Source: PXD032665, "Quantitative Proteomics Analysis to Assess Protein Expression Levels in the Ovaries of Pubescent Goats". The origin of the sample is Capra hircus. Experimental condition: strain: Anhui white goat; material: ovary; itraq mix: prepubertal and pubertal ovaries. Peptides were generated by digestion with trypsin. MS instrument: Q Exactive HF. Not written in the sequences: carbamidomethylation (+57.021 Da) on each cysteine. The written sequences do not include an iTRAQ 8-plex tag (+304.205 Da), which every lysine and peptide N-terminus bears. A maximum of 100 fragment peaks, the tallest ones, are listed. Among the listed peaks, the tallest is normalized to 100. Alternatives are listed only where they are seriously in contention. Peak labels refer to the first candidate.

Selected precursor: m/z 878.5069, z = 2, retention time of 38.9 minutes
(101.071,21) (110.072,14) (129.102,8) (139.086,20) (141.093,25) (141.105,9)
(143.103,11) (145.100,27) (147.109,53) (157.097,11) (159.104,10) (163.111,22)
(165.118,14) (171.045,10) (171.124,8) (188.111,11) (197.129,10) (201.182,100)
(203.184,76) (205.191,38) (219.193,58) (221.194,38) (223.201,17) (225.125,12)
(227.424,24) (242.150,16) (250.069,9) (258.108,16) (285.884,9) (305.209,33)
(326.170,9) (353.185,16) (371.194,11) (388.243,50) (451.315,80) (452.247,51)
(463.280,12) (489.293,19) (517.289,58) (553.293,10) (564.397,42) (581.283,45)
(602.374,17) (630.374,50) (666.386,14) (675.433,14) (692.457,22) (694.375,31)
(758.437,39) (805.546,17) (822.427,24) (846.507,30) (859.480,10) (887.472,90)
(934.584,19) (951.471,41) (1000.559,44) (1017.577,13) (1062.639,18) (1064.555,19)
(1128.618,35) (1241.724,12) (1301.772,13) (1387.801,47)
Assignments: 101.071 is imm. Q | 305.209 is intact tag | 371.194 is int(ELQ) | 451.315 is y1 | 452.247 is b1 | 517.289 is b2-CH4SO | 553.293 is a2 | 564.397 is y2 | 581.283 is b2 | 630.374 is b3-CH4SO | 675.433 is y3-NH3 | 692.457 is y3 | 694.375 is b3 | 805.546 is y4 | 822.427 is b4 | 846.507 is prec-CH4SO++ | 887.472 is b5-CH4SO | 934.584 is y5 | 951.471 is b5 | 1000.559 is b6-CH4SO | 1062.639 is y6 | 1064.555 is b6 | 1128.618 is b7-CH4SO
Proposed peptide: M(ox)ELQEIQLK
Estimated confidence: possible, 50%
Close rivals: M(ox)EIQEIQLK (possible, 50%)
Leucine and isoleucine cannot be told apart here.
Observed mass: 1754.999 Da